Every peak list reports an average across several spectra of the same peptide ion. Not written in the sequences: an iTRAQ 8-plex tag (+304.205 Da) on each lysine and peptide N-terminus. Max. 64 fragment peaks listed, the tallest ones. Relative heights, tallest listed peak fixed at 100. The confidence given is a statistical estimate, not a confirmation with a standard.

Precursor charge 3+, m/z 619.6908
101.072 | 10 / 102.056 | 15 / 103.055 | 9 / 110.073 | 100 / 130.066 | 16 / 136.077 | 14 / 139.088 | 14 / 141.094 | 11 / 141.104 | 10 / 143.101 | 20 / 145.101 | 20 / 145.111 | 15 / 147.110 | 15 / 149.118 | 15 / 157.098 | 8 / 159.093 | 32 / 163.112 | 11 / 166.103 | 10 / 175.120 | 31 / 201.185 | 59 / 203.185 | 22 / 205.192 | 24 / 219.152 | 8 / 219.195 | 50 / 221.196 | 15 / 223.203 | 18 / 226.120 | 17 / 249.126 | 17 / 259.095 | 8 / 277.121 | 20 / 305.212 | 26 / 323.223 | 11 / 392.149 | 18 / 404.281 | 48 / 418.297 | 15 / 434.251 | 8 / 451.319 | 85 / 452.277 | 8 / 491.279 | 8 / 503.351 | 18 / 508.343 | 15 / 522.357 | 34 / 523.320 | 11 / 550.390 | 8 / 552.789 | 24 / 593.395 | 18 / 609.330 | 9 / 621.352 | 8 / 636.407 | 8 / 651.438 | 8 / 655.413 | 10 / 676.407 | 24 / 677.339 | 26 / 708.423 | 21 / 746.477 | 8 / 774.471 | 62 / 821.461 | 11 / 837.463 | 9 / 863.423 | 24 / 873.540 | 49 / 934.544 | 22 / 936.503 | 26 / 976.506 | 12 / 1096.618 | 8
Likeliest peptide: VVGDVVFEDAAK
Confidence in the match: 0.99
PTMs: only the fixed ones
Elemental formula: C70[13C]14H137N19[15N]2O25
Calculated monoisotopic mass: 1856.0505 Da
Protein match: Bifunctional protein FolD (folD, P24186)
Order not shown by the fragments: G3-V5
Matched peaks:
m/z 102.056: E immonium
m/z 305.212: whole tag
m/z 392.149: internal FED
m/z 404.281: b1
m/z 451.319: y1
m/z 503.351: b2
m/z 522.357: y2
m/z 593.395: y3
m/z 708.423: y4
m/z 746.477: a5
m/z 774.471: b5
m/z 837.463: y5
m/z 873.540: b6

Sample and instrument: Derived from Escherichia coli. Acquired with HCD fragmentation.